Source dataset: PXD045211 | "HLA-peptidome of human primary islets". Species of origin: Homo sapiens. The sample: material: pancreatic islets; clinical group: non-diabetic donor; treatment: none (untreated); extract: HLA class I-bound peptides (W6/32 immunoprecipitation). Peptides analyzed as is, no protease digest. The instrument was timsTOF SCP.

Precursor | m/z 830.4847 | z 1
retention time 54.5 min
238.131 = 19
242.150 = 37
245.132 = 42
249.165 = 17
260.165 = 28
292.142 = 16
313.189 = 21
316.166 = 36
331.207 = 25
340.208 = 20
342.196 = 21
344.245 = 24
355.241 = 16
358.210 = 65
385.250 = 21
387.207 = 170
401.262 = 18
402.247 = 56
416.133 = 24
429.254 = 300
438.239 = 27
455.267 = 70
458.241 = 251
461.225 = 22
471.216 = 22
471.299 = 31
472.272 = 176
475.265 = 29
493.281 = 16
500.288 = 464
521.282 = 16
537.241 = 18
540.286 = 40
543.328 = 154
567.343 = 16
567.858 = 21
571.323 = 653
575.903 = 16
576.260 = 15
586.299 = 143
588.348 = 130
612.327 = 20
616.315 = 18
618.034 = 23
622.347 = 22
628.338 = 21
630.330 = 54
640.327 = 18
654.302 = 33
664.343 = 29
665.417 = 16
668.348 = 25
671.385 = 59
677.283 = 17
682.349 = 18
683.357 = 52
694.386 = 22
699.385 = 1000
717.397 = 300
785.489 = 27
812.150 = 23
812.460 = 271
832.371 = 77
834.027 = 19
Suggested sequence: LPFAAAQI
Posterior probability: 50%
Next best: LPFAAAGAL [40%]
Ion assignments, taking the likeliest candidate:
ion	m/z
b7	699.385
b6	571.323
b5	500.288
b4	429.254
y7	717.397
precursor-18	812.460
int(PFAAA)	458.241
int(PFAA)	387.207
a6	543.328
int(PFAAAQ)	586.299
b3	358.210
a7	671.385
y4	402.247
int(PF)	245.132
y2-18	242.150
int(PFA)	316.166
y2	260.165
y3	331.207
y3-18	313.189
a4	401.262
b7-17	682.349